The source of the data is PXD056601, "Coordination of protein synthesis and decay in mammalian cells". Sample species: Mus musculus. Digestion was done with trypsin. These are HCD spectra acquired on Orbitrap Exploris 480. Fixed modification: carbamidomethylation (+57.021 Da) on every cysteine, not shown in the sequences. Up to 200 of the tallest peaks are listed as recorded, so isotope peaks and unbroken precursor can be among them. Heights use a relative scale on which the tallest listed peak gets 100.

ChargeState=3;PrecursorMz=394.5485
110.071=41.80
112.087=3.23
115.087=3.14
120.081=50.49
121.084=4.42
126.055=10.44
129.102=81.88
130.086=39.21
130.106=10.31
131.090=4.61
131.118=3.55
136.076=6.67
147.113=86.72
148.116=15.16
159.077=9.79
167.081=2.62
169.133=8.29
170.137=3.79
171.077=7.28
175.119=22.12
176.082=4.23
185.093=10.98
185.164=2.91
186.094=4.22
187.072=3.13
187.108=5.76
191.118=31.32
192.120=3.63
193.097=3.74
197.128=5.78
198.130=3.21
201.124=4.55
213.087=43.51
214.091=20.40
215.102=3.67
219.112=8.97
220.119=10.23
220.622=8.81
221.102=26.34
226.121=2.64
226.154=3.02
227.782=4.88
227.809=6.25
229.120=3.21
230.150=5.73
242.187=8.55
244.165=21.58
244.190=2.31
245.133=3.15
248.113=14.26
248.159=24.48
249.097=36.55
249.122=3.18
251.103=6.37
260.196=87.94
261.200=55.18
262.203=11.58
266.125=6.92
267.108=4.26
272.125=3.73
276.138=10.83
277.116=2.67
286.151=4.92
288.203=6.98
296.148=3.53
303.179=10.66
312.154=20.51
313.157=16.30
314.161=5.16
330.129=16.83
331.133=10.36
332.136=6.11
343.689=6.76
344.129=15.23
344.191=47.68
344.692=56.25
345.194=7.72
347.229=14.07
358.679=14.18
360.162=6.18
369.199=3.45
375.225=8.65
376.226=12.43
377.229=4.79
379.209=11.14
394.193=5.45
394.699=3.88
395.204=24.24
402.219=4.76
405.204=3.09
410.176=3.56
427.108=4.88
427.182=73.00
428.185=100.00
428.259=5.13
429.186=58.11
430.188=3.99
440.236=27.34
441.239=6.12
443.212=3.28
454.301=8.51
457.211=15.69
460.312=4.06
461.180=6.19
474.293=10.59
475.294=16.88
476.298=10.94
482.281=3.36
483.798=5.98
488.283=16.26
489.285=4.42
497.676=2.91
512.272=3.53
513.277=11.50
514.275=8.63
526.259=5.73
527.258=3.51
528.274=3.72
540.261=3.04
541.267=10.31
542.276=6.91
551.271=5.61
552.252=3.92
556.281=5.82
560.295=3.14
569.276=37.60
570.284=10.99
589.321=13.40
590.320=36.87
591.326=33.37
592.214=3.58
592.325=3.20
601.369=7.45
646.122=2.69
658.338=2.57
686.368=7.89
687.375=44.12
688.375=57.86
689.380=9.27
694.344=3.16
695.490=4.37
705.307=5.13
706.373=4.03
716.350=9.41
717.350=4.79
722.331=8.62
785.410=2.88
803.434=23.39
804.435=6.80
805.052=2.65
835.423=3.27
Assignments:
- 147.113: y(1) +K
- 248.159: y(2) +T
- 347.229: y(3) +V
- 460.312: y(4) +L
- 706.373: y(6) +DM
- 803.434: y(7) +P
- 402.219: y(7)^2
- 379.209: b(3) +LQH
- 296.148: b(5)^2 +PD
- 722.331: b(6) +M
- 835.423: b(7) +L
- 129.102: y(1)-H2O
- 130.086: y(1)-NH3
- 230.150: y(2)-H2O
- 688.375: y(6)-H2O
- 344.692: y(6)-H2O^2
- 526.259: y(9)-NH3^2
- 705.307: b(6)-NH3
- 344.129: internal PDM
- 360.162: internal DML
- 457.211: internal PDML
- 556.281: internal PDMLV
- 110.071: imm H
- 130.106: y(1)-H2O 13C
- 131.090: y(1)-NH3 13C
- 148.116: y(1) 13C
- 345.194: y(6)-H2O^2 13C
- 689.380: y(6)-H2O 13C
- 804.435: y(7) 13C
Match: LQHPDMLVTK
Probability correct: 99%
Elemental formula: C52H88N14O15S; Matched intensity: 27%; Backbone bonds with an ion: 7 of 9; Protein match: Band 4.1-like protein 1 (Epb41l1, Q9Z2H5); Protein positions: 849-858; Residues the ladder does not order: L1-H3